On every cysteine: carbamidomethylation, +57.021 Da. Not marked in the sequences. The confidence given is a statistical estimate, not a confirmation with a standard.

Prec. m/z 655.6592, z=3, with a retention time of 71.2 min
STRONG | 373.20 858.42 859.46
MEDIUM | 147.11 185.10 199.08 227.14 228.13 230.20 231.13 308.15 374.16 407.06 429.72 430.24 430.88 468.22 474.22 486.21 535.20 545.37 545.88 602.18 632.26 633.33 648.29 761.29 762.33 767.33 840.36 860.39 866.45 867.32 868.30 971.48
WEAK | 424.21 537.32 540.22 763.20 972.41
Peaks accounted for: 147.11: y1 +K, 373.20: y3 +PE, 474.22: y4 +T, 632.26: y6 +GT, 761.29: y7 +E, 858.42: y8 +P, 429.72: y8(2+), 971.48: y9 +L, 486.21: y9(2+), 767.33: b6, 866.45: b7 +V, 602.18: b5-H2O, 545.37: b9-H2O(2+) or y14(3+), 374.16: y3 iso1, 633.33: y6 iso1, 762.33: y7 iso1, 859.46: y8 iso1, 972.41: y9 iso1
Proposed sequence: DDTKCFVKLPEGTTPEK
Confidence: 0.99
Could also be: -
Modifications: only the fixed ones | Calculated monoisotopic mass: 1963.9561 Da | Mass error: -0.2 ppm | Protein: Serotransferrin (Tf, Q921I1) | Protein's organism: Mus musculus | Stretches of unproven order: D1-F6, G12-T13, P15-E16

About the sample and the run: The analysed material came from Mus musculus. Protease for the digest: trypsin. Fragment masses are of low resolution, good to about 0.5 m/z.